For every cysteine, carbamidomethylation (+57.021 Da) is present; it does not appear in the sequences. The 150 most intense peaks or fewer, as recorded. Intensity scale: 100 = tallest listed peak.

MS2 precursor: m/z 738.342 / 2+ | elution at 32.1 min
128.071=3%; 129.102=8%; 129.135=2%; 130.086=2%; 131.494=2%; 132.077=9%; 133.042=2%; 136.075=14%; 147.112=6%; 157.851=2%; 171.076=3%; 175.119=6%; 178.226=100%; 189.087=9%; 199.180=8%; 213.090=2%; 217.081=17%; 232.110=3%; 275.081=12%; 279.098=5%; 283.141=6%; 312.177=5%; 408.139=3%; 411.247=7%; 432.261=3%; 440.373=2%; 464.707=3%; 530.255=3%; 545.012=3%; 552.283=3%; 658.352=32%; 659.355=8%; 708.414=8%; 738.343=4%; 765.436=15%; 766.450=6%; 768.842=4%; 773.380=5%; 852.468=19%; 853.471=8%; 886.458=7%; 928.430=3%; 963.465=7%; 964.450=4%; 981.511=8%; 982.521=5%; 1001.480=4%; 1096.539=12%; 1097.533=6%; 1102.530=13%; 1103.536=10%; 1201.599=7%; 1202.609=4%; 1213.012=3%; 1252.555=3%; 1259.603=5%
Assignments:
175.119,y1
312.177,y2
411.247,y3
708.414,y6
765.436,y7
852.468,y8
981.511,y9
1096.539,y10
1259.603,y11
217.081,b2
189.087,a2
738.343,parent^2
408.139,int EYD
136.075,imm Y
853.471,y8 isotope
982.521,y9 isotope
1097.533,y10 isotope
Matches:
- SEYDESGPSIVHR (prob. 0.99)
Mods: none | Theoretical neutral mass: 1474.6688 Da | Bonds covered: 9 of 12 | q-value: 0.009 | From protein: Actin-7 (ACT7, P53492) | Protein positions: 362-374 | Neutral mass: 1474.669 Da | Residues whose order the peaks leave open: S1-E2, P8-I10

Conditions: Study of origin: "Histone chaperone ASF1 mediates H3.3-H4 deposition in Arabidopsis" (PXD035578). The biological material was derived from Arabidopsis thaliana. Co-immunoprecipitation of epitope-tagged ASF1 from young inflorescences; urea digestion with Lys-C and trypsin; C18 desalting; 140 min nano-LC gradient on an in-house ReproSil C18 column; Orbitrap Fusion/Lumos MS/MS. Recorded for this sample: strain: Col-0; method: IP-MS, 140 min gradient, Orbitrap. The peptides come from proteins digested with trypsin. Fragmented using HCD.